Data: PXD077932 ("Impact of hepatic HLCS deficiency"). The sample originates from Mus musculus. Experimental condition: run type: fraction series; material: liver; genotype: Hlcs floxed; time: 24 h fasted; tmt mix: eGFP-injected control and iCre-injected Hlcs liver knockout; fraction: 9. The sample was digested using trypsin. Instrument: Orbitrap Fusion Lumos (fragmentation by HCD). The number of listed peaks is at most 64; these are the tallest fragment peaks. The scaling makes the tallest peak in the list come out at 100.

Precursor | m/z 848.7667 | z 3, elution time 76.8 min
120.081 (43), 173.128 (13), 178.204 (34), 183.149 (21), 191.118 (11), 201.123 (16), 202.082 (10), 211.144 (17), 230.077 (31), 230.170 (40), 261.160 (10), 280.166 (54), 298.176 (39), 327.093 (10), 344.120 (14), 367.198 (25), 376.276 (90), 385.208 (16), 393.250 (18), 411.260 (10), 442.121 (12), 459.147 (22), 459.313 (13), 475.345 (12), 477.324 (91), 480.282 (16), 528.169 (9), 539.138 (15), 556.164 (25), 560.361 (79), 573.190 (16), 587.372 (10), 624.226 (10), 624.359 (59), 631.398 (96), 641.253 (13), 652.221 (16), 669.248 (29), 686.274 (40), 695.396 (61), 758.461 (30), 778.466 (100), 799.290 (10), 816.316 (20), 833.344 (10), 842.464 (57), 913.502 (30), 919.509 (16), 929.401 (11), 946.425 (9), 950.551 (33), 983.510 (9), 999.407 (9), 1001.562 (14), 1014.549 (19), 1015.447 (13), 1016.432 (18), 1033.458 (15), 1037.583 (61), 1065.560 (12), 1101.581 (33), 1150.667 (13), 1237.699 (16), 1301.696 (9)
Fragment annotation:
m/z 120.081: F immonium
m/z 173.128: internal LS-CO
m/z 183.149: internal PL-CO
m/z 201.123: internal LS
m/z 202.082: a2
m/z 211.144: internal PL
m/z 230.077: b2
m/z 230.170: intact tag
m/z 261.160: internal IF
m/z 280.166: internal LSP-H2O
m/z 298.176: internal LSP
m/z 327.093: b3-NH3
m/z 344.120: b3
m/z 376.276: y1
m/z 385.208: internal SPLS
m/z 411.260: internal LSPL
m/z 442.121: b4-NH3
m/z 459.147: b4
m/z 459.313: y2-H2O
m/z 477.324: y2
m/z 556.164: b5-NH3
m/z 560.361: y3-CH4SO
m/z 573.190: b5
m/z 624.359: y3
m/z 631.398: y4-CH4SO
m/z 669.248: b6-NH3
m/z 686.274: b6
m/z 695.396: y4
m/z 778.466: y5-CH4SO
m/z 816.316: b7-NH3
m/z 833.344: b7
m/z 842.464: y5
m/z 913.502: y6
m/z 929.401: b8-NH3
m/z 946.425: b8
m/z 950.551: y7-CH4SO
m/z 1014.549: y7
m/z 1015.447: b9-H2O
m/z 1016.432: b9-NH3
m/z 1033.458: b9
m/z 1037.583: y8-CH4SO
m/z 1101.581: y8
m/z 1150.667: y9-CH4SO
m/z 1237.699: y10-CH4SO
m/z 1301.696: y10
Hits: {"NDNDNIFLSPLSISTAFAM(ox)TK(tmt)": "firm"}
Modifications: oxidation on M19 and a TMT 6/10/11-plex tag on K21
Precursor error: +0.1 ppm
Matched intensity: 83%
Bonds covered: 17 of 20
Taxon: Mus musculus
Measured neutral mass: 2543.278 Da
Residues whose order the peaks leave open: N1-D2, P10-L11, S12-I13